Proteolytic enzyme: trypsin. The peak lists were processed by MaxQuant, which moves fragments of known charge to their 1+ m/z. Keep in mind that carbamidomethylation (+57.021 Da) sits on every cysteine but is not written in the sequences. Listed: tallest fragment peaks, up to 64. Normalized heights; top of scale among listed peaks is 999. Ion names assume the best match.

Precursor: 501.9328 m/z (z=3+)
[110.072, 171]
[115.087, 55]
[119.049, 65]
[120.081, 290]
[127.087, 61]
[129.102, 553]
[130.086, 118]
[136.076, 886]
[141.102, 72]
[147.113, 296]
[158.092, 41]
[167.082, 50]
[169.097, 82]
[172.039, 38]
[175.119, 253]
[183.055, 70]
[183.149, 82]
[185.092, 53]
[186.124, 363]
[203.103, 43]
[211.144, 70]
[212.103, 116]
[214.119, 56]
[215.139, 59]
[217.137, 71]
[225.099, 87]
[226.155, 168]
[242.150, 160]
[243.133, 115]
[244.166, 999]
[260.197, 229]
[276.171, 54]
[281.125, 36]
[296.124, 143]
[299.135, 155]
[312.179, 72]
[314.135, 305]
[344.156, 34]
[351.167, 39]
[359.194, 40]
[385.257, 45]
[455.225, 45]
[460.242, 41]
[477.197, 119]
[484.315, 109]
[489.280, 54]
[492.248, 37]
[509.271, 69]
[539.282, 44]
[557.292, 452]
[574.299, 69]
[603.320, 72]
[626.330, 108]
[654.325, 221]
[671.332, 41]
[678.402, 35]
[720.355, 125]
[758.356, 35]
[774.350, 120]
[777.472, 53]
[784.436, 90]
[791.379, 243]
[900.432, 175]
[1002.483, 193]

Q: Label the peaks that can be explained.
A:
m/z 120.08: immonium F
m/z 129.10: y1-H2O
m/z 130.09: y1-NH3
m/z 136.08: immonium Y
m/z 147.11: y1
m/z 167.08: internal SP-H2O
m/z 183.15: internal PL-CO
m/z 185.09: internal SP
m/z 211.14: internal PL
m/z 212.10: internal PN
m/z 226.16: y2-H2O
m/z 244.17: y2
m/z 276.17: b2
m/z 281.13: internal PNS-H2O
m/z 296.12: internal PTD-H2O
m/z 299.14: internal PNS
m/z 314.14: internal PTD
m/z 359.19: y3
m/z 460.24: y4
m/z 477.20: internal YPTD
m/z 509.27: y9²⁺
m/z 539.28: y5-H2O
m/z 557.29: y5
m/z 574.30: b5
m/z 654.33: b6-NH3
m/z 720.36: y6
m/z 784.44: b7

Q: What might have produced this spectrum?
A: FKPNSPLYPTDPK
Chance of being right: 99%

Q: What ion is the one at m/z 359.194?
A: Assignment for m/z 359.194: y3, i.e. the last 3 residues (DPK), charge 1+.

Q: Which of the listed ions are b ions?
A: b2, b5 and b7.